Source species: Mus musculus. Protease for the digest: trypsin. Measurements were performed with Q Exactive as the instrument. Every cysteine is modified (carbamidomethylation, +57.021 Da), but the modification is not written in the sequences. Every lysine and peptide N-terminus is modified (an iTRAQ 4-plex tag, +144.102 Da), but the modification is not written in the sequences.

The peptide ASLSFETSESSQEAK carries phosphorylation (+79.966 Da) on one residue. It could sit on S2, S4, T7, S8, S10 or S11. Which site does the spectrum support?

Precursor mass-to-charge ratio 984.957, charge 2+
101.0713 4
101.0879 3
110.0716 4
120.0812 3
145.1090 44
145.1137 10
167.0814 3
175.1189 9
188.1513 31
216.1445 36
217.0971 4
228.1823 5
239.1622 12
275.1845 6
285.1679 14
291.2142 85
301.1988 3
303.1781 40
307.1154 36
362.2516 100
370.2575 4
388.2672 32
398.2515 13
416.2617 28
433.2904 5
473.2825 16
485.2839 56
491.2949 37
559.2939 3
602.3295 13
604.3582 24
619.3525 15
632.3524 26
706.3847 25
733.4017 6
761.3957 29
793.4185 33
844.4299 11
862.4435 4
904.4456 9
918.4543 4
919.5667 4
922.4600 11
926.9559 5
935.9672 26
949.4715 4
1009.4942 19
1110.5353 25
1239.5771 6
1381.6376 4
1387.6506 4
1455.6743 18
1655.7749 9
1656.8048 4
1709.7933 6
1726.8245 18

Result: site S4, ASLS(ph)FETSESSQEAK. b2 at 303.1781 and b3 at 416.2617 can be explained by S4 but not by S2. The fragment evidence, y9 at 1110.5353 and y10 at 1239.5771, agrees with S4 but not with T7. It is S4, and not S8, that fits y8 at 1009.4942, y9 at 1110.5353 and y10 at 1239.5771.

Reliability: near certain, 99%
Marked peaks:
y1 291.2142
y2 362.2516
y3 491.2949
y4 619.3525
y5 706.3847
y6 793.4185
y7 922.4600
y8 1009.4942
y9 1110.5353
y10 1239.5771
b1 216.1445
b2 303.1781
b3 416.2617
y3-H2O 473.2825
y4-NH3 602.3295
y7-H2O 904.4456
y12-H3PO4 1455.6743
y14-H3PO4 1655.7749
b2-H2O 285.1679
b3-H2O 398.2515
b4-H3PO4 485.2839
b5-H3PO4 632.3524
b6-H3PO4 761.3957
b7-H3PO4 862.4435
b8-H3PO4 949.4715
a1 188.1513
a2 275.1845
a3 388.2672
parent-H3PO4 2+ 935.9672
Q immonium 101.0713
F immonium 120.0812
cleaved tag 145.1090